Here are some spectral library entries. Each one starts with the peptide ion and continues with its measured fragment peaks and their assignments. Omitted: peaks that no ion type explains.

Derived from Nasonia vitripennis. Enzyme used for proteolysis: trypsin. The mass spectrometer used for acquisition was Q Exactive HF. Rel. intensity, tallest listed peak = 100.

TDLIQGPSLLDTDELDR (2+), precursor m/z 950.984
330.17 | 100 [b3]
1330.65 | 86 [y12]
1273.63 | 46 [y11]
1441.68 | 36 [y13-NH3]
976.46 | 32 [y8]
863.37 | 25 [y7]
217.08 | 25 [b2]
1458.70 | 24 [y13]
175.12 | 22 [y1]
748.35 | 21 [y6]
443.25 | 19 [b4]
532.27 | 16 [y4]
720.85 | 12 [y13-H2O++]
1089.54 | 10 [y9]
415.26 | 10 [a4]
242.15 | 10 [internal IQ]
199.18 | 10 [internal LI-CO]
628.34 | 9 [b6]
1176.58 | 8 [y10]
302.17 | 8 [a3]
201.12 | 7 [internal SL]
229.12 | 7 [internal DL]
227.18 | 7 [internal LI]
637.32 | 7 [y11++]
571.31 | 6 [b5]
Estimated confidence: probable, 90%